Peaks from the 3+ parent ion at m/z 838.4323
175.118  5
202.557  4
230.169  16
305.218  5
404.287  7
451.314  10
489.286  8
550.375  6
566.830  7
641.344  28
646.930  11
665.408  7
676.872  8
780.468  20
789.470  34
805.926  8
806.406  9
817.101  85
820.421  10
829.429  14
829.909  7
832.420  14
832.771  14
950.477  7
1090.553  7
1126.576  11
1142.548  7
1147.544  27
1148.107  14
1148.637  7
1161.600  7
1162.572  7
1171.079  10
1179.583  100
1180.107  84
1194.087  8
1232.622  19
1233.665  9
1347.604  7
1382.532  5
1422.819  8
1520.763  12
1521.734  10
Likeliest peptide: (+304.21)-GNEK(+304.21)EDAAGTSGLGELNSR [90%]
PTMs: a TMTpro tag on the N-terminus and a TMTpro tag on K4
Chemical formula: C91[13C]14H175N27[15N]4O39
From protein: G patch domain-containing protein 4 (GPATCH4, Q5T3I0)
Residues: 262-280
Organism: Homo sapiens
Measured neutral mass: 2512.275 Da
Annotated peaks: 175.12 -> y1 | 305.22 -> cleaved tag | 489.29 -> y4 | 641.34 -> b6(2+) | 676.87 -> b7(2+) | 832.77 -> p-NH3(3+) | 1090.55 -> y11 | 1126.58 -> b17(2+) | 1148.64 -> b5-H2O | 1161.60 -> y12 | 1232.62 -> y13

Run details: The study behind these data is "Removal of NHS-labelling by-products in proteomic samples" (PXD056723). Species listed for the study: Homo sapiens and Bos taurus. Sample conditions: strain: Expi293; material: cell line tryptic peptides; treatment: Tris quench. enzyme=trypsin. Which instrument and fragmentation? Orbitrap Ascend and HCD.